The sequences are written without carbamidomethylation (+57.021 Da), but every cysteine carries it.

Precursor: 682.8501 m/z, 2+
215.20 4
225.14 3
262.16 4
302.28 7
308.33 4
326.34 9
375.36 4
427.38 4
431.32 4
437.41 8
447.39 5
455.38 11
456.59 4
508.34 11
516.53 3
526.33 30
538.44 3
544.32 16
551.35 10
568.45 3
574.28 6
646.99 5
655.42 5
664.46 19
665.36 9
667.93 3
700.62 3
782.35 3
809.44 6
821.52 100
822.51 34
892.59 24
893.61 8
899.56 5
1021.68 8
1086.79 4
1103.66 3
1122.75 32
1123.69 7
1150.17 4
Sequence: EITEAPWYLSR (confidence 0.99)
Formula: C63H93N15O19 | Error: +6.2 ppm | Backbone bonds with an ion: 7 of 10
Peaks accounted for:
215.20 4 a(2)
225.14 3 b(2)-H2O
262.16 4 y(2)
302.28 7 unknown
308.33 4 unknown
326.34 9 b(3)-H2O
375.36 4 y(3)
427.38 4 unknown
431.32 4 unknown
437.41 8 unknown
447.39 5 unknown
455.38 11 b(4)-H2O
456.59 4 unknown
508.34 11 unknown
516.53 3 unknown
526.33 30 b(5)-H2O
538.44 3 y(4)
544.32 16 b(5)
551.35 10 unknown
568.45 3 unknown
574.28 6 unknown
646.99 5 unknown
655.42 5 unknown
664.46 19 unknown
665.36 9 unknown
667.93 3 unknown
700.62 3 unknown
782.35 3 unknown
809.44 6 b(7)-H2O
821.52 100 y(6)
822.51 34 y(6) isotope
892.59 24 y(7)
893.61 8 y(7) isotope
899.56 5 unknown
1021.68 8 y(8)
1086.79 4 unknown
1103.66 3 b(9)
1122.75 32 y(9)
1123.69 7 y(9) isotope
1150.17 4 unknown

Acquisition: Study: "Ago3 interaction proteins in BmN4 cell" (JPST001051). Sample source (organism): Bombyx mori. Sample conditions: strain: BmN4; material: cell lysate; extract: anti-Ago3 immunoprecipitate. The protein sample was treated with trypsin for digestion. MS2 spectra: CID, acquired on LTQ Orbitrap Velos. Fragments were measured at unit resolution, so match them within 0.5 m/z.